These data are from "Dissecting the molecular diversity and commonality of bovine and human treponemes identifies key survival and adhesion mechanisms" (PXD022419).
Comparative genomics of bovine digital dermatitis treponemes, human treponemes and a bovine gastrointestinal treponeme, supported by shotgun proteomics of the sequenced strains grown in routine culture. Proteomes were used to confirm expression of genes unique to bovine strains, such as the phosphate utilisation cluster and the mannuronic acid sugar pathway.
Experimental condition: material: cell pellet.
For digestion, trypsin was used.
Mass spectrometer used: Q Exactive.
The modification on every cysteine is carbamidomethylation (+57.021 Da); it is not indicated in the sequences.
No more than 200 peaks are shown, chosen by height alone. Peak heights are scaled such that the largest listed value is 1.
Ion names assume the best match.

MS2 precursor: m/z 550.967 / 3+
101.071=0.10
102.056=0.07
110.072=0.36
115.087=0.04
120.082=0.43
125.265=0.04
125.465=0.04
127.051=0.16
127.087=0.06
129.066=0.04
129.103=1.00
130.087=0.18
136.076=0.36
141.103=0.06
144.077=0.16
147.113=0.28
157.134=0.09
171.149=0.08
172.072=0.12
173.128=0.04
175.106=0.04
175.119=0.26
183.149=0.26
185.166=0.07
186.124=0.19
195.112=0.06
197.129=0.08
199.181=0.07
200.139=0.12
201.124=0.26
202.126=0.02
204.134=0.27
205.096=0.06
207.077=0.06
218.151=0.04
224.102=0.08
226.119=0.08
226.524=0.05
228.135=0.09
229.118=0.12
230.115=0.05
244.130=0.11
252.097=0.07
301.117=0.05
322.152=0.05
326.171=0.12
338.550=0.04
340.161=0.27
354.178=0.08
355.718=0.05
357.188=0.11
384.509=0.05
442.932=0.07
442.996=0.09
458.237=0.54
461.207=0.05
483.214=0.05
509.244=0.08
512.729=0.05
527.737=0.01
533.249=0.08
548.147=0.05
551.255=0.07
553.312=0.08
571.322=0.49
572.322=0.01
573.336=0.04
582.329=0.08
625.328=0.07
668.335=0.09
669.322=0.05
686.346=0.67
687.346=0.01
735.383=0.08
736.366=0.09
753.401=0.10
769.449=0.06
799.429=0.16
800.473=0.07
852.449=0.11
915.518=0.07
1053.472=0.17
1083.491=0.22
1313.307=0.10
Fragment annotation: Imm-Q (101.071) | Imm-H (110.072) | y1-H2O (129.103) | y1-NH3 (130.087) | a2 (144.077) | y1 (147.113) | b2 (172.072) | y2-H2O (186.124) | y2 (204.134) | b3-NH3 (252.097) | internal PID (326.171) | y3-NH3 (340.161) | y3 (357.188) | y4 (458.237) | y5-H2O (553.312) | y5 (571.322) | y5 iso1 (572.322) | internal PIDKQ (582.329) | b6 (625.328) | y6-H2O (668.335) | y6-NH3 (669.322) | y6 (686.346) | y6 iso1 (687.346) | b7-H2O (735.383) | b7-NH3 (736.366) | b7 (753.401) | y7 (799.429) | b8 (852.449)
Likeliest peptide: NGPIDKQVLDLTH(ox)GK
ID confidence: good
Modifications: oxidation on H13
Calculated mass: 1649.8737 Da
Cleavages seen: 10 of 14
Observed mass: 1649.879 Da
Stretches of unproven order: N1-G2, P3-K6